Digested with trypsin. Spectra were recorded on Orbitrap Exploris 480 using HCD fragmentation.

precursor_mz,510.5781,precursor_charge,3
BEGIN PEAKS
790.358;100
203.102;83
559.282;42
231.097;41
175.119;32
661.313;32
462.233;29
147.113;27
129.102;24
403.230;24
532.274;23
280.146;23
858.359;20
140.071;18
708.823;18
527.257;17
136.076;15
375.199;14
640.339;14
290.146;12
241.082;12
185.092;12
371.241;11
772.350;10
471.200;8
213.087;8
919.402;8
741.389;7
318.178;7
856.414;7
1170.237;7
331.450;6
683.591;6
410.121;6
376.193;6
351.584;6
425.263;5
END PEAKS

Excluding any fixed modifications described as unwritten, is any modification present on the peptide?
Yes, deamidation on N6.

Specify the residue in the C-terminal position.
Lysine (K)

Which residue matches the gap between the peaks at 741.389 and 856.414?
The residue matching the gap of 115.025 is aspartate (D), residue mass 115.027.

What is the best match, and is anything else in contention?
- ITRPGN[Deamidated]TDDPSGGNK [0.95]

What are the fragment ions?
129.102: y1-H2O
147.113: y1
280.146: y6 2+
318.178: y3
371.241: b3
375.199: y4
462.233: y5
559.282: y6
640.339: b6
708.823: y14 2+
741.389: b7
856.414: b8

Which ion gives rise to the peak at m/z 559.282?
Identity of m/z 559.282: y6 - the last 6 residues (PSGGNK), charge 1+.

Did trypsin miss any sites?
No site was missed.

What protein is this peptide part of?
Heterogeneous nuclear ribonucleoprotein L-like (HNRNPLL, Q8WVV9), residues 153 to 167.